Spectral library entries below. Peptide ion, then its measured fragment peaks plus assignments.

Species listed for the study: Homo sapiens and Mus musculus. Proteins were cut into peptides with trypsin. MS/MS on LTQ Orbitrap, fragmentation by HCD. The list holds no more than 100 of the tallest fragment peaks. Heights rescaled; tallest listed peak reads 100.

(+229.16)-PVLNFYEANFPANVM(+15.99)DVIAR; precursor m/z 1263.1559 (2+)
(110.07 25)
(115.09 3)
(136.08 5) imm Y
(158.09 3) y1-NH3
(159.09 19)
(173.15 4)
(175.12 13) y1
(178.35 4)
(183.15 5)
(186.15 4)
(188.16 5)
(195.09 5)
(199.11 5)
(211.14 5)
(224.12 3)
(226.12 20)
(227.10 14)
(229.13 5) y2-NH3
(230.14 3)
(230.17 65) tag ion
(234.11 4)
(239.11 19)
(246.16 4) y2
(274.12 3)
(280.17 8)
(283.14 7) internal-PAN
(298.14 3)
(298.18 9)
(301.24 16)
(307.12 3)
(324.15 22)
(329.24 25)
(336.13 4)
(353.16 21)
(356.14 21)
(359.24 3) y3
(371.17 16)
(382.21 4) internal-PANV
(395.18 4)
(398.30 24) a2
(426.29 31) b2
(427.27 4)
(430.29 17)
(436.25 3)
(456.26 3)
(458.28 100)
(458.31 25) y4
(466.24 3)
(469.23 9)
(484.26 3)
(511.38 6) a3
(512.27 3)
(519.21 3)
(527.33 4)
(529.35 20)
(539.24 4)
(539.38 18) b3
(540.27 7)
(557.35 58)
(573.33 5) y5
(580.27 3)
(619.32 4)
(625.42 5) a4
(653.42 25) b4
(654.40 5)
(754.46 7)
(772.49 9) a5
(782.46 36)
(800.49 14) b5
(935.55 4) a6
(963.55 9) b6
(992.60 6)
(993.60 7)
(1037.57 10) y10-CH4SO
(1061.62 6)
(1062.62 9)
(1079.63 6)
(1080.63 9)
(1092.59 10) b7
(1097.51 3)
(1163.63 6) b8
(1184.64 4) y11-CH4SO
(1223.14 3)
(1231.65 10)
(1238.72 3)
(1248.70 5)
(1266.71 4)
(1277.67 10) b9
(1299.68 3)
(1369.72 5) y13-CH4SO
(1370.72 7) y13-CH4SO 13C
(1397.74 3)
(1424.73 4) b10
(1425.74 5) b10 13C
(1429.77 5)
(1499.76 4)
(1661.82 3) y15-CH4SO
(1662.82 4) y15-CH4SO 13C
(1809.89 4)
(1923.93 4)
Probability correct: 85%
Not ruled out: (+229.16)-PVLNFYEANFP(+15.99)ANVMDVIAR (10%)

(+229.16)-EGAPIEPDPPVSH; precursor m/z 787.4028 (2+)
(110.07 22) imm H
(116.07 3)
(136.08 2)
(156.08 63) y1
(158.09 4)
(167.09 2)
(167.12 5) internal-PP-CO
(169.13 8) internal-PV-CO
(173.15 2)
(175.12 21)
(176.16 2)
(178.34 3)
(178.35 11)
(179.09 2)
(183.08 3)
(183.15 12) internal-PI-CO
(185.09 4) internal-PD-CO
(187.07 5)
(188.16 2)
(195.08 2)
(195.11 12) internal-PP
(197.10 3)
(197.13 9) internal-PV
(198.08 16)
(201.09 2)
(207.09 2)
(208.07 3)
(209.09 6)
(211.14 11) internal-PI
(213.09 15) internal-PD
(225.10 28) y2-H2O
(226.12 2) internal-GAP
(230.17 32) tag ion
(243.11 60) y2
(243.13 3) internal-IE
(248.18 2)
(256.16 2)
(258.11 15)
(259.14 2)
(266.15 3) internal-PVS-H2O
(266.19 5)
(271.18 3)
(284.16 12) internal-PVS
(288.20 3)
(292.67 5)
(294.18 21) internal-PPV
(300.15 2)
(302.17 5)
(310.14 5) internal-PDP
(311.16 11)
(324.12 4)
(331.22 13) a1
(340.19 13) internal-PIE
(342.18 5) y3
(352.16 3)
(353.22 4)
(359.21 22) b1
(363.20 8)
(369.14 3)
(376.28 3)
(381.21 27) internal-PPVS
(384.26 2)
(387.15 11)
(388.24 4) a2
(399.22 37)
(401.29 4)
(411.23 2)
(416.23 39) b2
(421.22 3) y4-H2O
(439.23 28) y4
(459.28 48) a3
(469.26 2) b3-H2O
(486.27 2)
(487.27 100) b3
(500.23 3)
(517.32 3)
(518.27 5) y5-H2O
(534.25 2)
(536.28 63) y5
(540.33 3)
(552.26 5) internal-PIEPD
(584.32 20) b4
(643.39 3)
(669.41 26) a5
(670.40 2)
(686.42 6)
(687.42 35)
(696.42 2)
(697.41 39) b5
(737.35 5)
(769.42 5)
(782.46 2)
(798.45 19) a6
(826.45 52) b6
(923.50 3) b7
(966.54 4)
(1020.52 9) b8-H2O
(1038.53 49) b8
(1047.60 2)
(1077.48 4)
Probability correct: 99%

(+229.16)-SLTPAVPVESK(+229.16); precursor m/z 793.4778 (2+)
(110.07 15)
(112.09 2)
(120.08 6)
(136.08 4)
(141.10 3) internal-PA-CO
(155.08 2)
(158.09 4)
(159.09 2)
(167.08 2)
(169.10 8) internal-PA
(169.13 6) internal-VP-CO
(171.08 2)
(171.11 2) internal-AV
(173.15 7)
(175.12 11)
(175.16 3)
(176.16 5)
(178.05 2)
(178.35 43)
(186.15 5)
(187.07 2)
(188.16 8)
(197.13 5) internal-VP
(199.11 2) internal-TP
(199.18 2)
(210.09 2)
(213.09 3)
(226.12 3)
(229.17 2)
(230.17 100) tag ion
(230.18 6)
(240.13 2)
(247.20 2)
(248.18 14)
(268.16 6) internal-PAV
(270.14 4) internal-TPA
(273.21 4)
(287.19 4)
(289.21 8) a1
(301.21 4)
(304.09 2)
(313.24 2)
(317.20 27) b1
(326.17 5) internal-PVE
(330.27 3)
(343.25 3)
(344.21 4)
(345.20 2)
(358.21 2)
(365.22 2) internal-PAVP
(371.77 2)
(375.23 2)
(376.28 32) y1
(394.24 2)
(400.27 6)
(402.29 10) a2
(412.27 3) b2-H2O
(430.29 30) b2
(433.30 4)
(447.31 2)
(463.31 18) y2
(469.33 4)
(471.26 2)
(473.29 2)
(473.33 3)
(487.31 7)
(487.34 2)
(490.32 10)
(501.32 2)
(503.34 8) a3
(504.33 2)
(513.32 5) b3-H2O
(531.33 30) b3
(566.38 2)
(574.34 2) y3-H2O
(584.36 2)
(592.35 12) y3
(600.39 2)
(603.40 4)
(610.37 2) b4-H2O
(630.34 5)
(637.38 6)
(655.40 4)
(671.43 9) a5
(691.42 3) y4
(699.42 28) b5
(702.36 2)
(729.42 14)
(750.47 16)
(770.50 6) a6
(776.45 10)
(788.47 64) y5
(798.49 15) b6
(887.54 4) y6
(958.58 4) y7
(1055.63 18) y8
(1156.68 4) y9
(1427.83 2)
(1428.83 2)
(1430.84 2)
Probability correct: 99%